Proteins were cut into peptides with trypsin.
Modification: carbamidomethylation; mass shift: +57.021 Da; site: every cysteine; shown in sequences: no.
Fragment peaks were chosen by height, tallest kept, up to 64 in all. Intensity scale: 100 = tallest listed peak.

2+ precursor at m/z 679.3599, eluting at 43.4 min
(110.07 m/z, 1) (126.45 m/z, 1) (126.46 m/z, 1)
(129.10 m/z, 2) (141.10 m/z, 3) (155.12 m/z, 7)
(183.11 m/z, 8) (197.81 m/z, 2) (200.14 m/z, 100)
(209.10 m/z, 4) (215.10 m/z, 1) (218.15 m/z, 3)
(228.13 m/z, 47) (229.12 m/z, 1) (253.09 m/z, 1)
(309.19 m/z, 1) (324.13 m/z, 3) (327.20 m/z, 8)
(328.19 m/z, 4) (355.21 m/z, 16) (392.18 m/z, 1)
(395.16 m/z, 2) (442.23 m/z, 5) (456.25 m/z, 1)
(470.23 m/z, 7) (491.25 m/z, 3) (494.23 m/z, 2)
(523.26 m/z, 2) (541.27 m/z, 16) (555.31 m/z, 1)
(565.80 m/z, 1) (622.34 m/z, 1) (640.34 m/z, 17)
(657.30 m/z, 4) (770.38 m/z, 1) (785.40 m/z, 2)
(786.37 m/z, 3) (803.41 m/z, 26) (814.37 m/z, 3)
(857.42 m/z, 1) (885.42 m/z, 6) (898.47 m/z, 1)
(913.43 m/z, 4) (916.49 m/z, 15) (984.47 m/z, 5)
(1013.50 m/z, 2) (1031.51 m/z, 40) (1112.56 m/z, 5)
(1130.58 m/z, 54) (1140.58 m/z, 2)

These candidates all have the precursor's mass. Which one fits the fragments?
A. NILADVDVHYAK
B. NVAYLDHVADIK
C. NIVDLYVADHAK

C, i.e. NIVDLYVADHAK.

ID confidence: very high, 99%
Labelled peaks:
mz,ion
200.14,a2
1130.58,y10
228.13,b2
1031.51,y9
803.41,y7
640.34,y6
541.27,y5
355.21,y3
916.49,y8
327.20,b3
470.23,y4
442.23,b4
209.10,internal-HA
328.19,internal-IVD
324.13,internal-ADH
491.25,internal-VDLY
786.37,y7-17
218.15,y2
1013.50,y9-18
785.40,y7-18
129.10,y1-18
523.26,y5-18
1140.58,b10
395.16,internal-ADHA
392.18,internal-DLY
565.80,y10^2+
309.19,b3-18
110.07,H immonium
555.31,b5
229.12,internal-DL
215.10,internal-VD
253.09,internal-DH
622.34,y11^2+
898.47,y8-18